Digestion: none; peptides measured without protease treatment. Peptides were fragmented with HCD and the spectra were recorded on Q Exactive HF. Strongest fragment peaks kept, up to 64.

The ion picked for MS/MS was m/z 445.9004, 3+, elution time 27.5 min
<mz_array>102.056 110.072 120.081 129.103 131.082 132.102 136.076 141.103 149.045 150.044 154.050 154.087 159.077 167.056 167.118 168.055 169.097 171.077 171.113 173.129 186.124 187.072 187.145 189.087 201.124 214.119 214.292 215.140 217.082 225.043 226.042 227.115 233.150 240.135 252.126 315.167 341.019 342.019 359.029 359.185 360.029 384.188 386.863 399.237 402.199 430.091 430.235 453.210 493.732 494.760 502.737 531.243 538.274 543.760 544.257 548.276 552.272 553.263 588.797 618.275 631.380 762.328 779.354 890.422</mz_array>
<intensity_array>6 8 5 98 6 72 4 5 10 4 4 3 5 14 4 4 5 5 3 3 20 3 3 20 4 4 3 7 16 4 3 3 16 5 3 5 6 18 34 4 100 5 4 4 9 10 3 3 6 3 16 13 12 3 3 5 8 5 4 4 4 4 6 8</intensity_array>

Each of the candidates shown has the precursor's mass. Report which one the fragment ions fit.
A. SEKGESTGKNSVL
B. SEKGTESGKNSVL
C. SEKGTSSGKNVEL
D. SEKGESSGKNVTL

D = SEKGESSGKNVTL. The matched b and y ions number 6 for A, 5 for B, 5 for C and 11 for D.

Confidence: 0.99
Interpreted peaks:
132.10 → y1
233.15 → y2
631.38 → y6
217.08 → b2
402.20 → b4
531.24 → b5
618.28 → b6
762.33 → b8
890.42 → b9
502.74 → b10(2+)
552.27 → b11(2+)
215.14 → y2-H2O
384.19 → b4-H2O
493.73 → b10-H2O(2+)
543.76 → b11-NH3(2+)
189.09 → a2
315.17 → int(EKG)
399.24 → int(GKNV)
102.06 → imm(E)
544.26 → b11-NH3(2+) 13C